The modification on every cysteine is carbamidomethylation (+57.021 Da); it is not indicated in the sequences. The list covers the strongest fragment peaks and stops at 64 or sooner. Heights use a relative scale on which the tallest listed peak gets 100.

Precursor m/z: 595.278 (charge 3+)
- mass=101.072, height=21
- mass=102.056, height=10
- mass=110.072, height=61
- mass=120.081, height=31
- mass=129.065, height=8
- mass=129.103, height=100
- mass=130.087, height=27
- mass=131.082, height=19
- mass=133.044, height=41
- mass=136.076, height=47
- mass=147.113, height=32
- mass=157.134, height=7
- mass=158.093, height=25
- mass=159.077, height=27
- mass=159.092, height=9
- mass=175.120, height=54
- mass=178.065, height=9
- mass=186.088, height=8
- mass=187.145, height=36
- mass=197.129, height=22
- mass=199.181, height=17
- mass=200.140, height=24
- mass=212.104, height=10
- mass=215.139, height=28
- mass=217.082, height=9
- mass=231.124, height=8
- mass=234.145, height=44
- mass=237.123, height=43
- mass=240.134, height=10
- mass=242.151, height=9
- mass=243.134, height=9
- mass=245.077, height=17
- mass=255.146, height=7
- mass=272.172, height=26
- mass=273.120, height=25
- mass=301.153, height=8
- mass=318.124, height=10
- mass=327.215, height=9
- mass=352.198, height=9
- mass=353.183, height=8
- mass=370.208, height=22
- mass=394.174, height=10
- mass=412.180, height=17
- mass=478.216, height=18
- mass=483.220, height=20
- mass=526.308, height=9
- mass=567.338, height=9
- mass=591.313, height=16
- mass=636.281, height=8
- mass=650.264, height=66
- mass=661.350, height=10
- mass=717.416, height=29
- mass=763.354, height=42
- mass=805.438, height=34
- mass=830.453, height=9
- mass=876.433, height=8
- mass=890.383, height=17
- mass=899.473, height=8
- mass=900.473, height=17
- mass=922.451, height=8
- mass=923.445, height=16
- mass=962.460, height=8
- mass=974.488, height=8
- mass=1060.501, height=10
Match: KEFACNGTIIGDEDSK
Certainty: 0.90
Mods: only the fixed ones | Formula: C74H118N20O29S | Theoretical neutral mass: 1782.8094 Da | Share of listed intensity explained: 36% | Cleavages seen: 7 of 15 | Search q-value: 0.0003 | Protein: Translation factor sui1 (NCU01981, Q7SE79) | Precursor neutral mass: 1782.812 Da
Fragment assignments: 102.06 is Imm-E, 120.08 is Imm-F, 129.10 is y1-H2O, 130.09 is y1-NH3, 133.04 is Imm-C(cam), 147.11 is y1, 234.15 is y2, 240.13 is b2-H2O, 273.12 is int NGT, 478.22 is y4, 636.28 is b5, 650.26 is y6, 763.35 is y7, 876.43 is y8, 890.38 is b8-H2O

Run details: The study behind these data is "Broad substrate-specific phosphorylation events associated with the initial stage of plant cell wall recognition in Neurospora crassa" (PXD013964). Sample from Neurospora crassa. Experimental condition: strain: FGSC 2489; genotype: wild type; medium: Vogel's salts, pre-grown on 2% sucrose; treatment: D-xylose; dose: 2 mM; time: 2 minute. Proteins were cut into peptides with trypsin. Spectrometer: Q Exactive.